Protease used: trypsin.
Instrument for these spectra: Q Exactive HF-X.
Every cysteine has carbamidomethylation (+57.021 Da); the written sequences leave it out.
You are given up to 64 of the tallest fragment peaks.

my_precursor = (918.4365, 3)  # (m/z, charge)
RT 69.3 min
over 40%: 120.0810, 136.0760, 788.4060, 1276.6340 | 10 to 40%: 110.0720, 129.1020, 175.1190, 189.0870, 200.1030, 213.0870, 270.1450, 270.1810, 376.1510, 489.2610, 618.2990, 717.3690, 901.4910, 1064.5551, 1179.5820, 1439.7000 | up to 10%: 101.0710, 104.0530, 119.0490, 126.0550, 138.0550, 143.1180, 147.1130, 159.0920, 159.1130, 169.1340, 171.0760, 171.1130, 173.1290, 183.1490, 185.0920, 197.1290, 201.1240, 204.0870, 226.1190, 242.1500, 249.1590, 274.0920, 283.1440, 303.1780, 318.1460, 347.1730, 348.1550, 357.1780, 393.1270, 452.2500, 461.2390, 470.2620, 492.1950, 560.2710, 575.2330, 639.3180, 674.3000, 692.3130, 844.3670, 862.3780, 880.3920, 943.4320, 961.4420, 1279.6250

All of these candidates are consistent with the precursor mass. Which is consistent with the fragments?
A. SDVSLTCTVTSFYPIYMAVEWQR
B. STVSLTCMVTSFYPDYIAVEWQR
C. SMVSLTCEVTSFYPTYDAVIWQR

Option B.

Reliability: 0.99
Annotation: imm(Y) at 136.0760, y10 at 1276.6340, imm(F) at 120.0810, y6 at 788.4060, internal PD at 213.0870, internal YPD at 376.1510, y5 at 717.3690, y8 at 1064.5551, y4 at 618.2990, y7 at 901.4910, y3 at 489.2610, y1 at 175.1190, b3-H2O at 270.1450, y9 at 1179.5820, y11 at 1439.7000, b2 at 189.0870, imm(Q) at 101.0710, internal AV at 171.1130, internal PD-CO at 185.0920, internal TV at 201.1240, b4-H2O at 357.1780, internal PDYIA at 560.2710, internal AV-CO at 143.1180, imm(W) at 159.0920, b8-H2O at 862.3780, y2 at 303.1780, b2-H2O at 171.0760, internal TCMV at 492.1950, b5-H2O at 470.2620, b9-H2O at 961.4420, b8 at 880.3920, internal TV-CO at 173.1290, internal TCM at 393.1270, imm(M) at 104.0530